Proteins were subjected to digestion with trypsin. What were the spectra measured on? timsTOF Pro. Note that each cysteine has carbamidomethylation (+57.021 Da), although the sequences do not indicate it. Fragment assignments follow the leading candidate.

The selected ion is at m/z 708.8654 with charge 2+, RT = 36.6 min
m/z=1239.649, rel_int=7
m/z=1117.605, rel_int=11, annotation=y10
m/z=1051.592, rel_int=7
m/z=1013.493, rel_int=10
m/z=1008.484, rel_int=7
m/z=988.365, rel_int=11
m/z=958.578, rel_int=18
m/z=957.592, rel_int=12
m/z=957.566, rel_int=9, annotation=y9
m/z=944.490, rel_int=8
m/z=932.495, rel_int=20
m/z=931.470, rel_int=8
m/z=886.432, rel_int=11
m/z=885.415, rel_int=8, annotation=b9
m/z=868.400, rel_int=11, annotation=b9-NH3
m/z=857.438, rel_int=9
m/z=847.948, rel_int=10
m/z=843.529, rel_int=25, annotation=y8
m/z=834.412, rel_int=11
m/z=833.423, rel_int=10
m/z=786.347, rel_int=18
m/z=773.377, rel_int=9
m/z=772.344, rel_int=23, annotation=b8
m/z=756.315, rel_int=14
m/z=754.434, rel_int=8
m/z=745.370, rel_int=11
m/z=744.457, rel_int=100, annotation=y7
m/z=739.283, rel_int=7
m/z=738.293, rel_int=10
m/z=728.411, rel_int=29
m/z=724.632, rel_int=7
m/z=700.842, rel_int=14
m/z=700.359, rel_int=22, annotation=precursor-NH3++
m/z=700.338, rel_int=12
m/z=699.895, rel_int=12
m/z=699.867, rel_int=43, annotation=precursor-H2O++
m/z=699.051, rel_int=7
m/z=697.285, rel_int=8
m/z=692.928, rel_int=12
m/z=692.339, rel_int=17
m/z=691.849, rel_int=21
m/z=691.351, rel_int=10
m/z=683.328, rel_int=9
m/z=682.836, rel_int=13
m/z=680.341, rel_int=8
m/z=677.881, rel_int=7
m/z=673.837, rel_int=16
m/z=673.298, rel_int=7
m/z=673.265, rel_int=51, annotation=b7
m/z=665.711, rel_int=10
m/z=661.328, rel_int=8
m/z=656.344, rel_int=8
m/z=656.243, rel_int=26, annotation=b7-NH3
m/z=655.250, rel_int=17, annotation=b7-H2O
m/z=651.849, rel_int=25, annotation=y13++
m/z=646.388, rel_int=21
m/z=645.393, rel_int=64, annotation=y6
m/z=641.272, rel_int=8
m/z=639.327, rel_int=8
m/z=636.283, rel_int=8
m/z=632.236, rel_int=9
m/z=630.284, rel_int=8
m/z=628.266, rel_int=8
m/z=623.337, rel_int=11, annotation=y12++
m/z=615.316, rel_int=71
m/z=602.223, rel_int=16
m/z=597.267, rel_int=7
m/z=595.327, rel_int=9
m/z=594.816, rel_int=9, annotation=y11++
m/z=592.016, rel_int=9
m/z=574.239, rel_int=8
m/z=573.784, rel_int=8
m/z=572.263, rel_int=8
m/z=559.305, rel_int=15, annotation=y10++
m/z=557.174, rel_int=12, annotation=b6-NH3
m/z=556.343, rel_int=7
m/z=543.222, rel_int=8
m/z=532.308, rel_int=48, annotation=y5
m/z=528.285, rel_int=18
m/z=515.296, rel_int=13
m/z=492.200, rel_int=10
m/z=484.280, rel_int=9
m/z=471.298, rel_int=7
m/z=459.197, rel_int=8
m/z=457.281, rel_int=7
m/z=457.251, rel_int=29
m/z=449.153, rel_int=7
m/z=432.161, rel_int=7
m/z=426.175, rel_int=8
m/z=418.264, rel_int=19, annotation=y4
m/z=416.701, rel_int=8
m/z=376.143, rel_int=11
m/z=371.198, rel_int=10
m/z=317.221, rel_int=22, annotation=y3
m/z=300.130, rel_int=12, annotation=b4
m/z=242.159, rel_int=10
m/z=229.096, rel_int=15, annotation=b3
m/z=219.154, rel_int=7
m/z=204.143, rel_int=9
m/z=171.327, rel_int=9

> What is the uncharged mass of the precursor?
It is 1415.716 Da, since (m/z − 1.00728) × 2 gives that value.

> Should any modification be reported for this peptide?
No, none.

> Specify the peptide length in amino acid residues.
Length: 14 residues.

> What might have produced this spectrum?
NGGACNVVINTLGK
Confidence in the match: 0.99

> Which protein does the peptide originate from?
Polymeric immunoglobulin receptor (PIGR, P81265), residues 275 to 288.

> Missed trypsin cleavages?
The peptide contains none.